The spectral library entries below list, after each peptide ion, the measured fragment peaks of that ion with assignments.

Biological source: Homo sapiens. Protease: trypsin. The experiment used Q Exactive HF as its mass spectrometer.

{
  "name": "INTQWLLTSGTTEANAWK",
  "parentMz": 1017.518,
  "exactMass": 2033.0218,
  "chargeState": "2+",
  "peaks": [[122.081, 9], [122.906, 1], [146.219, 1], [171.138, 3], [176.589, 2], [180.269, 2], [228.135, 9, "b2"], [230.114, 10, "int(TQ)"], [230.343, 2], [242.067, 2], [302.200, 2], [311.172, 3, "b3-H2O"], [315.146, 2, "int(QW)"], [328.197, 2], [329.180, 4, "b3"], [333.193, 8, "y2"], [344.156, 3, "int(NTQ)"], [404.229, 3, "y3"], [416.195, 2, "int(TQW)"], [439.230, 4, "b4-H2O"], [442.446, 4], [457.241, 8, "b4"], [457.487, 2], [475.253, 2], [518.272, 7, "y4"], [520.833, 2], [530.235, 9, "int(NTQW)"], [643.320, 8, "b5"], [644.324, 10], [718.354, 4, "y6"], [738.394, 5, "b6-H2O"], [739.382, 9, "b6-NH3"], [756.402, 13, "b6"], [801.286, 3], [819.400, 3, "y7"], [820.401, 3], [846.413, 6], [852.469, 4, "b7-NH3"], [883.479, 3], [900.444, 14], [936.781, 3], [964.468, 3], [977.466, 11, "y9"], [978.474, 24], [1019.575, 10], [1064.501, 53, "y10"], [1165.550, 100, "y11"], [1261.629, 6], [1279.638, 89], [1392.720, 57], [1578.798, 46]]
}
Conf.: near certain, 99%

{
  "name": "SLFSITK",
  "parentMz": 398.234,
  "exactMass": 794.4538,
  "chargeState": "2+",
  "peaks": [[120.065, 3], [120.081, 19, "immonium F"], [122.081, 100], [125.107, 2], [128.107, 1], [129.102, 43, "y1-H2O"], [133.085, 5], [136.075, 1], [147.112, 2, "y1"], [155.117, 4], [173.128, 33, "a2"], [175.015, 11], [183.112, 2, "b2-H2O"], [184.026, 2], [187.021, 1], [201.123, 21, "b2"], [202.037, 1], [207.112, 8], [207.121, 1], [217.097, 4], [224.685, 1], [230.149, 4, "y2-H2O"], [231.133, 2, "y2-NH3"], [232.927, 2], [235.107, 7], [242.185, 12], [248.160, 22, "y2"], [278.013, 4], [296.024, 3], [304.128, 14], [322.139, 12], [324.042, 6], [329.217, 4], [330.180, 8, "b3-H2O"], [332.124, 1], [343.232, 4, "y3-H2O"], [353.039, 4], [361.244, 5, "y3"], [389.217, 3], [417.212, 11, "b4-H2O"], [435.223, 5, "b4"], [448.276, 18, "y4"], [454.153, 1], [465.179, 1], [549.312, 1], [577.332, 4, "y5-H2O"], [595.343, 38, "y5"], [664.362, 9], [682.375, 54], [762.599, 1]]
}
Conf.: very likely, 85%
Competing matches: LSFSITK, long shot, 10%

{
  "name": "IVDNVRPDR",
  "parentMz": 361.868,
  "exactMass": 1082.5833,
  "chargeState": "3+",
  "peaks": [[122.081, 5], [129.102, 1], [136.076, 2], [175.119, 10, "y1"], [185.165, 7, "a2"], [209.050, 1], [215.103, 1, "int(VD)"], [230.077, 2, "int(DN)"], [232.076, 4], [235.144, 2], [237.123, 2], [242.091, 1], [250.086, 5], [279.109, 2], [285.866, 1], [303.036, 3], [387.198, 6, "y3"], [444.256, 2], [459.293, 1], [462.267, 1], [477.249, 1, "y8-NH3++"], [526.272, 2, "y4-NH3"], [622.354, 1], [625.339, 3, "y5-NH3"], [697.325, 3], [723.295, 100], [739.384, 5, "y6-NH3"], [756.411, 20, "y6"], [796.393, 5], [854.412, 6, "y7-NH3"], [871.438, 45, "y7"], [970.506, 74, "y8"]]
}
Conf.: near certain, 99%